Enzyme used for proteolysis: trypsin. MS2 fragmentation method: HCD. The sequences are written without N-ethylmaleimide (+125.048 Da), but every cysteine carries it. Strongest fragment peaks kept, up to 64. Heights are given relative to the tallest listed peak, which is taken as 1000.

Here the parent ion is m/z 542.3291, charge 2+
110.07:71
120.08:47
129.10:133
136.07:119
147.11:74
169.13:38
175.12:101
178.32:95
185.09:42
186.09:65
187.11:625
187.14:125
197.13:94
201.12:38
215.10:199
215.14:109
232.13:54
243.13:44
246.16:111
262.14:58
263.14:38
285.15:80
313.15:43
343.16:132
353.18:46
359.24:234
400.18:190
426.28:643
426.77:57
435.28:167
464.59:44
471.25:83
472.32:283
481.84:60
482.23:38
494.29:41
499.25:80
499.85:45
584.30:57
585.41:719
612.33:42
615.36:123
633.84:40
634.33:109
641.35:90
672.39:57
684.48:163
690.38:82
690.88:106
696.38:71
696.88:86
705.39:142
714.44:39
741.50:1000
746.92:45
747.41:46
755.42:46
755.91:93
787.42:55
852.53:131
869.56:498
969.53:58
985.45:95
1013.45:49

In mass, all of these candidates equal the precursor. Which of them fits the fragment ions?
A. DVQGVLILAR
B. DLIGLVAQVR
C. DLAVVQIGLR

A
Matches among the b and y ions: 14 for A, 1 for B and 1 for C.

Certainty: 99%
Marked peaks:
y1 175.12
int QG 186.09
a2 187.11
b2 215.10
y2 246.16
int VQG 285.15
b3 343.16
y3 359.24
b4 400.18
y8-NH3²⁺ 426.77
y8²⁺ 435.28
a5 471.25
y4 472.32
b5-NH3 482.23
b5 499.25
y5 585.41
b6 612.33
y6 684.48
y7 741.50
y8-NH3 852.53
y8 869.56